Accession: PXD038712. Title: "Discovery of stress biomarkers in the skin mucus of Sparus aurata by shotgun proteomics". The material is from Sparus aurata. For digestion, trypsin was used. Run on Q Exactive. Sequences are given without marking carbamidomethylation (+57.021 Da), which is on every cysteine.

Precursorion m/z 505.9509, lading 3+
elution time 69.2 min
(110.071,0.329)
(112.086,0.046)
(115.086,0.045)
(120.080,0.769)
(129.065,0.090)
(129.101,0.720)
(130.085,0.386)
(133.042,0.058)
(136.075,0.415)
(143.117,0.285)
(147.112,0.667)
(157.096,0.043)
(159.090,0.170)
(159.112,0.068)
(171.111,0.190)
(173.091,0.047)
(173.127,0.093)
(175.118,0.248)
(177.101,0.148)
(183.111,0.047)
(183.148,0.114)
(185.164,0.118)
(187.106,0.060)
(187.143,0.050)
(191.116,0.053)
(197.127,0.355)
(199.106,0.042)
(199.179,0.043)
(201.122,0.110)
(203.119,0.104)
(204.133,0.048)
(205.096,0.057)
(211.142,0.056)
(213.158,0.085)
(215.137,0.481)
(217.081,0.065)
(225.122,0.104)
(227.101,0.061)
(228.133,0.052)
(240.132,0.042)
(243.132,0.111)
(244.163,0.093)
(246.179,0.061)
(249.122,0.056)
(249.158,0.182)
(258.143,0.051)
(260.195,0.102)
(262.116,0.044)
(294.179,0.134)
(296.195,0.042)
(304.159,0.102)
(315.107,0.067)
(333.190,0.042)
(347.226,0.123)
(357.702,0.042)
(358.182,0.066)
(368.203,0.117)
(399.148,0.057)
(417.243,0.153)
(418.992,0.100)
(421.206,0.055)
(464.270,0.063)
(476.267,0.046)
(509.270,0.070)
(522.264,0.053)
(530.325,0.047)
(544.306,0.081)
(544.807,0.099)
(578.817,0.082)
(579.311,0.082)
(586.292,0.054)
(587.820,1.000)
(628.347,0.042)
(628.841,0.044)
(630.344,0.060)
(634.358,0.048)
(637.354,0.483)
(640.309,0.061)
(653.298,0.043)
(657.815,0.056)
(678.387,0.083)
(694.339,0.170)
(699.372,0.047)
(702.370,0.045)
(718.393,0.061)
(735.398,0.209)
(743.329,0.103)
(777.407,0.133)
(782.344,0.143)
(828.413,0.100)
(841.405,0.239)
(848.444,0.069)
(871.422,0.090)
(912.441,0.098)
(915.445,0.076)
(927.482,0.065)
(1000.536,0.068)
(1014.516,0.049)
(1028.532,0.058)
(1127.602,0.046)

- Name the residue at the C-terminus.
  Lysine [K].

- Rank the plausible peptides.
  1. ELVSNRVELESLK, confident, 99%

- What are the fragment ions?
  y10++ (587.820), y1-H2O (129.101), y1 (147.112), y11++ (637.354), a2 (215.137), y1-NH3 (130.085), y3 (347.226), b2 (243.132), b2-H2O (225.122), y2 (260.195), y9++ isotope (544.807), y10-H2O++ (578.817), y10-NH3++ (579.311), y9++ (544.306), int. SNR (358.182), b8 (927.482), y6 (718.393), b6 (699.372), y4 (476.267), imm(R-NH3) (112.086), y11-NH3++ (628.841), y11-H2O++ (628.347)

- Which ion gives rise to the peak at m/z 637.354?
  The signal at m/z 637.354 is annotated y11++: the last 11 residues (VSNRVELESLK), charge 2+.

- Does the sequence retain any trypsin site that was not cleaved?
  The enzyme failed to cut after R6, giving a count of 1.

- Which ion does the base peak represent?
  Peak m/z 587.820 -> y10++: the last 10 residues (SNRVELESLK), charge 2+.

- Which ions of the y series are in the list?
  y1, y2, y3, y4, y6, y9, y10 and y11.